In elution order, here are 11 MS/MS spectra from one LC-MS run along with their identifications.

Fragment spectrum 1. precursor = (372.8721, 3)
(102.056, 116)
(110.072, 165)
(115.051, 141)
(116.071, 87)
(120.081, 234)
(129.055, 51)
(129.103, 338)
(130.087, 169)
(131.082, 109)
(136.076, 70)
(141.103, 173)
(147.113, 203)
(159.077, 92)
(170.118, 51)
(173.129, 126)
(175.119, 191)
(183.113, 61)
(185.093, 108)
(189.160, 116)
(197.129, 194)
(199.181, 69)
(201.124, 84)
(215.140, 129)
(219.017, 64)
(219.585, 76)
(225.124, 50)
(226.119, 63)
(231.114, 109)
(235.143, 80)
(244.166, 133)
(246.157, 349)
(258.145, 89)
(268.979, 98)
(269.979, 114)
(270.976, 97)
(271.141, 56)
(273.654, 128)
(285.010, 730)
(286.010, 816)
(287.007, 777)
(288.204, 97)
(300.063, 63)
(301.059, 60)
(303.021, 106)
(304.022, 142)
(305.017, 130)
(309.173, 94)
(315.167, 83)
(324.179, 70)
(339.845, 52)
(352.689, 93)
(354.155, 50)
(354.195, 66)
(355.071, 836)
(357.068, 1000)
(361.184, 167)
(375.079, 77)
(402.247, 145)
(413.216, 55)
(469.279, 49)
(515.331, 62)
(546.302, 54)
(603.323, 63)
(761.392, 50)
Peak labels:
a1	102.056
y1	175.119
a2	215.140
b2-H2O	225.124
y2	246.157
y3	361.184
y4	603.323
y6	761.392
Likeliest peptide: ELLSAK(+114.04)DAR (highly likely, 90%)
Taxon: Homo sapiens

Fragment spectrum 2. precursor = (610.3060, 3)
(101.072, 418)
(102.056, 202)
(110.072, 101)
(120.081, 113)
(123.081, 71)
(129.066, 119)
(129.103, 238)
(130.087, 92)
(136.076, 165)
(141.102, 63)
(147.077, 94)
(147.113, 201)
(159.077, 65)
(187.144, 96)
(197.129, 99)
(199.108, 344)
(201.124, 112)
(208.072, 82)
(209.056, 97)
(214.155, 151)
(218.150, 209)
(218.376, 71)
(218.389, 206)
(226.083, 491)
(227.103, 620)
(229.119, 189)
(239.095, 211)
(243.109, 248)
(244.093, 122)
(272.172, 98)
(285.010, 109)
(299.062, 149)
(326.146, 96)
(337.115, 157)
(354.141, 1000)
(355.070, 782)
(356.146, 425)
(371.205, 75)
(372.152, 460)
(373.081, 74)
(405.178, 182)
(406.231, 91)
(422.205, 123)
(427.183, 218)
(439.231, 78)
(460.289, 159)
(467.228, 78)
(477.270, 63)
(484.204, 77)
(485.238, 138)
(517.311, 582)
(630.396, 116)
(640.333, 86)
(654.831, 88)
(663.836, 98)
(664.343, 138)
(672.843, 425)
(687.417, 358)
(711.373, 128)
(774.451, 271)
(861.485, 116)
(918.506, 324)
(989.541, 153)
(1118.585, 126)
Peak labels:
imm. Q	101.072
a1	102.056
internal AG	129.066
y1-H2O	129.103
y1-NH3	130.087
y1	147.113
internal PE-CO	199.108
y2-NH3	201.124
y2	218.150
b2-H2O	226.083
internal PE	227.103
internal NQ	243.109
b2	244.093
b3-H2O	354.141
internal PEE	356.146
internal GK(+114.04)A	371.205
b3	372.152
internal PEEA	427.183
y3	460.289
b4-H2O	467.228
internal PEEAG	484.204
b4	485.238
y4	517.311
y5	630.396
y13-H2O++	663.836
y13-H2O++ isotope	664.343
y13++	672.843
y6	687.417
y7	774.451
y8	861.485
y9	918.506
y10	989.541
y11	1118.585
Likeliest peptide: ENQIPEEAGSSGLGK(+114.04)AK (almost certain, 99%)
Taxon: Homo sapiens

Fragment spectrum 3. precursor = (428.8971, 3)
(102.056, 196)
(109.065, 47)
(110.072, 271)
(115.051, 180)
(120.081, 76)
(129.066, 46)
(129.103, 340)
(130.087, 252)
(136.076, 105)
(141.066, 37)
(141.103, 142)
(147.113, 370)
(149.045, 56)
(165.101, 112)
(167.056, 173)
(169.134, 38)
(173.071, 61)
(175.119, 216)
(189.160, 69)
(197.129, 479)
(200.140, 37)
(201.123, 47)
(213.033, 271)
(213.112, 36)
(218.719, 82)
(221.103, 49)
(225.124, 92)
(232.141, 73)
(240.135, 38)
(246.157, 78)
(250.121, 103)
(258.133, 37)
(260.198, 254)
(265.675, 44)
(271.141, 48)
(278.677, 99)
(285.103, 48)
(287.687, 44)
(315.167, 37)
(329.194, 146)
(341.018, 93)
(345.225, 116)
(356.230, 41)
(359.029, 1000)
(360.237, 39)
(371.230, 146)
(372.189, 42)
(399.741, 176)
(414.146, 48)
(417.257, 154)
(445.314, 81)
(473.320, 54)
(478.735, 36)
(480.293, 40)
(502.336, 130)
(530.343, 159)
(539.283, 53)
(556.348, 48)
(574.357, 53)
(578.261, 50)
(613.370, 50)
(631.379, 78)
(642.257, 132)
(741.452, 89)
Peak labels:
imm. E	102.056
imm. H	110.072
y1	175.119
b2-CH4SO	221.103
y3++	265.675
b2	285.103
b3	414.146
y2	417.257
y3	530.343
b5-CH4SO	578.261
b5	642.257
Likeliest peptide: HM(+15.99)EIDIIK(+114.04)R (highly likely, 90%)
Taxon: Homo sapiens

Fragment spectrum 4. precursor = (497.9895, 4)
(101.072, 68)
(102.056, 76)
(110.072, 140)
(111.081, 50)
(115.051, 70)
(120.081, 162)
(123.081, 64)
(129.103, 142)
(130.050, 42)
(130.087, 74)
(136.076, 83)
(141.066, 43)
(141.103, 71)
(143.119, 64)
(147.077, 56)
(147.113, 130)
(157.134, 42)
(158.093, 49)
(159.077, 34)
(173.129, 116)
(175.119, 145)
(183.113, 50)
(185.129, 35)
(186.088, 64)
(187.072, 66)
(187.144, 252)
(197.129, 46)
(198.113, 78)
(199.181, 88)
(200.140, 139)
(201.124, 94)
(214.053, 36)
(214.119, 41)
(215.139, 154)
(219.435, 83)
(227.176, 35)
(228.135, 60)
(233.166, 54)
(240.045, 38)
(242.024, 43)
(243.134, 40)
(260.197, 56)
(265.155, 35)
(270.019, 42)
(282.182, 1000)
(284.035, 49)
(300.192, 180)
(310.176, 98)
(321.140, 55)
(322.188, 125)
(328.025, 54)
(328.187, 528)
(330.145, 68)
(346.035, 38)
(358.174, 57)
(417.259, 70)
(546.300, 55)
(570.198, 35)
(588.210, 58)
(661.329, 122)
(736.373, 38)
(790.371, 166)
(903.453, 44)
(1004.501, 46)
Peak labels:
imm. E	102.056
imm. H	110.072
y1-NH3	158.093
y1	175.119
y2	417.259
y3	546.300
b5-H2O	570.198
b5	588.210
y4	661.329
y12-NH3++	736.373
y5	790.371
y6	903.453
y7	1004.501
Likeliest peptide: TM(+15.99)HDSVNALTLEDEK(+114.04)R (almost certain, 99%)
Taxon: Homo sapiens

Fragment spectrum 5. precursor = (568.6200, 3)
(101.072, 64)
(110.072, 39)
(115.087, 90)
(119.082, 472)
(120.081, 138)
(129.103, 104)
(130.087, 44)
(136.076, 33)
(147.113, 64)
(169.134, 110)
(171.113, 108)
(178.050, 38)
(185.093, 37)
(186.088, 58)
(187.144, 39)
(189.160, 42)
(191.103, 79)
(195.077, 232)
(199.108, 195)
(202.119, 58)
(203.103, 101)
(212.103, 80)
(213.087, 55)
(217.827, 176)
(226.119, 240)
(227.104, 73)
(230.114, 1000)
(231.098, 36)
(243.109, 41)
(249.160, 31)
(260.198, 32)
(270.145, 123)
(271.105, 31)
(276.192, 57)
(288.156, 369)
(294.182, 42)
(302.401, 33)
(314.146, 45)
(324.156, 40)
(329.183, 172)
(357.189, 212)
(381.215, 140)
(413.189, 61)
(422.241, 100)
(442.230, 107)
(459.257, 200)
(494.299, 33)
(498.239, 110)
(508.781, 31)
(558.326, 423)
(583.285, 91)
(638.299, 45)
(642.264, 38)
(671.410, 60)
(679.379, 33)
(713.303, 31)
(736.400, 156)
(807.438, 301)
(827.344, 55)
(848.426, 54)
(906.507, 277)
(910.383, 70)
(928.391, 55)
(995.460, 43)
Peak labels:
imm. Q	101.072
y2	191.103
y3-H2O	270.145
y3	288.156
b3	357.189
b9++	498.239
b5	583.285
b8	848.426
b9	995.460
Likeliest peptide: GGK(+114.04)PEPPAM(+15.99)PQPVPTA (highly likely, 90%)
Taxon: Homo sapiens
Looks chimeric with: TQVAGGQLSFK/2 at m/z 568.31, with y1 147.113, b2 230.114, y2 294.182, b3 329.183, y3 381.215, y4 494.299, y6 679.379, y7 736.400, y8 807.438, y9 906.507

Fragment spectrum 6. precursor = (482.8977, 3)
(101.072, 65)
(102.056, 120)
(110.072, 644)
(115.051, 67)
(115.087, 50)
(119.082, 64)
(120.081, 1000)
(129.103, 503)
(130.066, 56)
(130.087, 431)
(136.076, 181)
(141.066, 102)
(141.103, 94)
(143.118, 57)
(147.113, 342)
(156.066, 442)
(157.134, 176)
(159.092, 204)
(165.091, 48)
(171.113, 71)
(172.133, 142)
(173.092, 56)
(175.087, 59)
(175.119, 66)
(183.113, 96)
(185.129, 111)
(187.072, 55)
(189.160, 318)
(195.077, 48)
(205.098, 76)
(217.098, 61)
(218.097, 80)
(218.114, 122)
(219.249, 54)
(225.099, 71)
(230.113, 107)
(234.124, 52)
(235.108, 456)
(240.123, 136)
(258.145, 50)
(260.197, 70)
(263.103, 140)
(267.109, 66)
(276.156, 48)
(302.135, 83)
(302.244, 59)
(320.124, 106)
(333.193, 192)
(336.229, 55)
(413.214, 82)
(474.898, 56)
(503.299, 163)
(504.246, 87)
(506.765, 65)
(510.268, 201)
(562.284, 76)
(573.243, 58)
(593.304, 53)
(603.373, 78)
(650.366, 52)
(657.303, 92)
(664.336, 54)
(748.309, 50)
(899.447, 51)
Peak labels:
imm. E	102.056
imm. F	120.081
y1-H2O	129.103
y1-NH3	130.087
imm. Y	136.076
y1	147.113
imm. W	159.092
internal DFG	320.124
y2	333.193
y4	503.299
y5	650.366
Likeliest peptide: K(+114.04)YEM(+15.99)DFGIWK (highly likely, 90%)
Taxon: Homo sapiens

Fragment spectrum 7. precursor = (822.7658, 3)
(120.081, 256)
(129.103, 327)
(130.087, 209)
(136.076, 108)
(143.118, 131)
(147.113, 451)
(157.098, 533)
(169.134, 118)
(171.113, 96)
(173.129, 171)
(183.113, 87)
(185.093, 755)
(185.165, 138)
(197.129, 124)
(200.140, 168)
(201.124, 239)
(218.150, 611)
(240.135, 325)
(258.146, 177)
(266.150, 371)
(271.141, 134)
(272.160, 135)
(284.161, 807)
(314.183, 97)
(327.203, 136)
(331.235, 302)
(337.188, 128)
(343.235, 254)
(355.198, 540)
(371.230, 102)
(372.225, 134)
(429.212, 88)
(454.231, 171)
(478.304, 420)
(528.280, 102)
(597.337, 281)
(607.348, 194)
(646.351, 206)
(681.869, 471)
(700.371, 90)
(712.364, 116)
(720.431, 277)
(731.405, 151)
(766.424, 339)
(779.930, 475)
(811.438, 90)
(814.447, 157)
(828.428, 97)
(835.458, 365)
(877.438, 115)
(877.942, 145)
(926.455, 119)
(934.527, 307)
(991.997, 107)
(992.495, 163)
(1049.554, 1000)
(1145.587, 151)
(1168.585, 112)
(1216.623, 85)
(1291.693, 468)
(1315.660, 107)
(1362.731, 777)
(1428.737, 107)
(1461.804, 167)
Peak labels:
imm. F	120.081
y1-H2O	129.103
y1-NH3	130.087
imm. Y	136.076
y1	147.113
a2	173.129
b2-H2O	183.113
b2	201.124
b3-H2O	240.135
b3	258.146
a4	343.235
b4	371.230
y4	454.231
y6	700.371
y7	828.428
y15++	877.438
y15++ isotope	877.942
y17++	991.997
y17++ isotope	992.495
Likeliest peptide: VTGIITQGAK(+114.04)DFGHVQFVGSYK (highly likely, 90%)
Taxon: Homo sapiens

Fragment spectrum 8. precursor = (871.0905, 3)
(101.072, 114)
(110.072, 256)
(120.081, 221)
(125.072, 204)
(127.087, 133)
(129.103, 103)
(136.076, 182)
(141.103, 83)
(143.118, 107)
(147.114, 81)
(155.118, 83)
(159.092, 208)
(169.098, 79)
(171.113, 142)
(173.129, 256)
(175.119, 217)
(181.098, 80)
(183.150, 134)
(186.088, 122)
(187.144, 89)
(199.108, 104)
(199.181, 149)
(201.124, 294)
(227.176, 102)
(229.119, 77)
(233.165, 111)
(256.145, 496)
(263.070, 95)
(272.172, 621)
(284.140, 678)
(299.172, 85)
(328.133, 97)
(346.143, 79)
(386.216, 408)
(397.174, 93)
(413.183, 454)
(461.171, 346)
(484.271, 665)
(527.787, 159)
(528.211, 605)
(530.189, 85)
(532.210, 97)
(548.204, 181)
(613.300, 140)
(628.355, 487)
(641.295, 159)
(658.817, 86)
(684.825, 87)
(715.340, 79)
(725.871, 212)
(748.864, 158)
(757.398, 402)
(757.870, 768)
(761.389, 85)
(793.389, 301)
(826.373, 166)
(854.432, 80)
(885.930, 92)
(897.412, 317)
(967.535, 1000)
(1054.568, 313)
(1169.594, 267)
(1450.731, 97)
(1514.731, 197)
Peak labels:
imm. Q	101.072
internal AP-CO	141.103
internal LG-CO	143.118
imm. W	159.092
internal AP	169.098
internal LG	171.113
a2	173.129
y1	175.119
internal PT-H2O	181.098
internal GQ	186.088
internal PT	199.108
b2	201.124
internal DL	229.119
internal PW-CO	256.145
internal M(+15.99)D	263.070
y2	272.172
internal PW	284.140
internal LGQ	299.172
internal PTM(+15.99)-H2O	328.133
internal PTM(+15.99)	346.143
y3	386.216
internal PWE	413.183
internal PTM(+15.99)D	461.171
y7++	484.271
y8++	527.787
internal PWED	528.211
internal PTM(+15.99)DS	548.204
b5	613.300
y4	628.355
internal PWEDL	641.295
y10++	658.817
y12-CH4SO++	725.871
y12-H2O++	748.864
y5	757.398
y12++	757.870
y13-CH4SO++	761.389
y13++	793.389
y15++	885.930
y7	967.535
y8	1054.568
y9	1169.594
y12-CH4SO	1450.731
y12	1514.731
Likeliest peptide: LSPWEDLGQAPTM(+15.99)DSPLEK(+114.04)NPR (almost certain, 99%)
Taxon: Homo sapiens

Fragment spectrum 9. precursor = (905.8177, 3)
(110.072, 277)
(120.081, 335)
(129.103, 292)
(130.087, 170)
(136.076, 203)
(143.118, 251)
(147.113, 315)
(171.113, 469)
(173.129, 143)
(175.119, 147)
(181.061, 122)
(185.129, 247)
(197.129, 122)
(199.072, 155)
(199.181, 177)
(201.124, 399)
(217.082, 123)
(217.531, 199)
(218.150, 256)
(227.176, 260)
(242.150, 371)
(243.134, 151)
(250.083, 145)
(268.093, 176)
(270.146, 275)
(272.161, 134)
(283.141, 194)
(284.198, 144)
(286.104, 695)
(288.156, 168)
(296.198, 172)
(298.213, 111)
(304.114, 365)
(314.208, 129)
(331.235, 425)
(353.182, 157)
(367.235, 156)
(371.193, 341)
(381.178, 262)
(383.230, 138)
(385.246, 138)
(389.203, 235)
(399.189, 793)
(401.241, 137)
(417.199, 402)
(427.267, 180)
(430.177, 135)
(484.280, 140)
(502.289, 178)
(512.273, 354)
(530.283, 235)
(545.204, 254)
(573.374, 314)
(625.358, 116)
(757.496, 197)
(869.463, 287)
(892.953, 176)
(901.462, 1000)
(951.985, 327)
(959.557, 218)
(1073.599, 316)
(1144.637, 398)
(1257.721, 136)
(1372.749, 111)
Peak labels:
y1-H2O	129.103
y1-NH3	130.087
internal AV-CO	143.118
y1	147.113
internal AV	171.113
internal LA	185.129
b2-H2O	199.072
internal LI-CO	199.181
y2-NH3	201.124
b2	217.082
y2	218.150
internal LI	227.176
internal TPA	270.146
internal AVT	272.161
internal PAN	283.141
internal LAV	284.198
b3-H2O	286.104
internal SSL	288.156
internal ILA	298.213
b3	304.114
y3-NH3	314.208
y3	331.235
internal LAVT	385.246
a4	389.203
b4-H2O	399.189
internal SSLI	401.241
b4	417.199
internal ALK(+114.04)	427.267
internal PANM(+15.99)	430.177
a5	502.289
b5-H2O	512.273
b5	530.283
internal PANM(+15.99)D	545.204
y4	573.374
b6-H2O	625.358
y6	757.496
y16-CH4SO++	869.463
y16-NH3++	892.953
y16++	901.462
y17++	951.985
y8	959.557
y9	1073.599
y10	1144.637
y11	1257.721
y12	1372.749
Likeliest peptide: ESSLILAVTPANM(+15.99)DLANSDALK(+114.04)LAK (almost certain, 99%)
Taxon: Homo sapiens

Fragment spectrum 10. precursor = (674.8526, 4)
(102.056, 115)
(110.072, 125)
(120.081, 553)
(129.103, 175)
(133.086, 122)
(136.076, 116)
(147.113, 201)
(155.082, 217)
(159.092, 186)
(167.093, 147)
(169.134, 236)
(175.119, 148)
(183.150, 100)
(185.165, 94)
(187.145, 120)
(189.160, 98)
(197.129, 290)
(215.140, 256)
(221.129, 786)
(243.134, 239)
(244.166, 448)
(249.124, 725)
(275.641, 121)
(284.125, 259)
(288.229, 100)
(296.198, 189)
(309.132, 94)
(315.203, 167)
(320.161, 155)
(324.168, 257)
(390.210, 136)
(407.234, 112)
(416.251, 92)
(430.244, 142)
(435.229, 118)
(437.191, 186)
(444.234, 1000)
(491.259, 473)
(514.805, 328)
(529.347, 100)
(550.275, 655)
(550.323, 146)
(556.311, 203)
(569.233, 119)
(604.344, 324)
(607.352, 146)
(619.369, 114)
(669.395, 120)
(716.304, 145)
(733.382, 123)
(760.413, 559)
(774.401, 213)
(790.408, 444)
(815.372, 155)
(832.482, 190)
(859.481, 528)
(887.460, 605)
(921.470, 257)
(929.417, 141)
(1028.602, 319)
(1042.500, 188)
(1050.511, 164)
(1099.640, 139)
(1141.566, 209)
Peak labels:
imm. E	102.056
imm. H	110.072
imm. F	120.081
y1	175.119
internal PGE	284.125
y3	390.210
y8-H2O++	435.229
y8++	444.234
y4	491.259
internal K(+114.04)ELA	556.311
b5	569.233
y5	604.344
b6	716.304
y6	733.382
y7	790.408
b7	815.372
y8	887.460
b8	929.417
b9	1042.500
b10	1141.566
Likeliest peptide: SNTHEFVNLVK(+114.04)ELALPGELTQSR (highly likely, 90%)
Taxon: Homo sapiens

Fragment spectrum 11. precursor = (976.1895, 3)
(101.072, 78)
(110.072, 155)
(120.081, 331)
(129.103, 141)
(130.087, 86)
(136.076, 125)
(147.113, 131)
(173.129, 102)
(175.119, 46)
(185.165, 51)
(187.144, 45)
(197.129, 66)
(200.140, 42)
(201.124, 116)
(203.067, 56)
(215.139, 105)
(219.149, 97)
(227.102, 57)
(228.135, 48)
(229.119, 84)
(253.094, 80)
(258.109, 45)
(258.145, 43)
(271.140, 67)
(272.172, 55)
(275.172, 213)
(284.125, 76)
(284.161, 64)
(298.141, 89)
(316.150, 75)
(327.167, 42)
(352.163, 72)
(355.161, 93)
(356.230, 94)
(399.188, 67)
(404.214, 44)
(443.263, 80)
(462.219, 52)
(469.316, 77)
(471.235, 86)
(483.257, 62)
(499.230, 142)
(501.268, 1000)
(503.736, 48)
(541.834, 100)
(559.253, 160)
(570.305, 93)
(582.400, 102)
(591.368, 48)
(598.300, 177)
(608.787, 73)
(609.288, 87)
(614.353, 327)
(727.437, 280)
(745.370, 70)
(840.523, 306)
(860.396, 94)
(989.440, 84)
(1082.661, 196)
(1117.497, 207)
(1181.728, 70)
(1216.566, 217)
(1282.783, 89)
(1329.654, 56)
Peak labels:
imm. Q	101.072
imm. H	110.072
imm. F	120.081
y1-H2O	129.103
y1-NH3	130.087
y1	147.113
internal LT-CO	187.144
internal LT-H2O	197.129
y2-H2O	200.140
y2-NH3	201.124
internal DS	203.067
internal LT	215.139
a2	219.149
internal PE	227.102
internal QV	228.135
internal ID	229.119
internal DH	253.094
internal EQ	258.109
y3-NH3	258.145
y3	275.172
internal PEG	284.125
internal IDS-H2O	298.141
internal IDS	316.150
internal VDH	352.163
internal PEGA	355.161
internal K(+114.04)I	356.230
y4	404.214
internal TVK(+114.04)	443.263
internal K(+114.04)II	469.316
a4	471.235
y5-H2O	483.257
b4	499.230
y5	501.268
y9++	541.834
b9++	559.253
a5	570.305
internal K(+114.04)IIL	582.400
y10++	591.368
b5	598.300
b10++	608.787
b10++ isotope	609.288
y6	614.353
y7	727.437
b6	745.370
y8	840.523
b7	860.396
b8	989.440
y9	1082.661
b9	1117.497
y10	1181.728
b10	1216.566
y11	1282.783
b11	1329.654
Likeliest peptide: FVDHVFDEQVIDSLTVK(+114.04)IILPEGAK (almost certain, 99%)
Taxon: Homo sapiens

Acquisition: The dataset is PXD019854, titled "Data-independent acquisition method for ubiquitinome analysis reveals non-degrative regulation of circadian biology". The sample comes from Homo sapiens. Conditions of this sample: strain: U2OS; material: cells; treatment: MG132 (proteasome inhibitor); dose: 10 µM; time: 4 h; medium: DMEM with 10% fetal bovine serum; extract: diGly (K-ε-GG) antibody enrichment; fraction: pool P1. Protein digestion was performed with trypsin. Instrument: Q Exactive, HCD.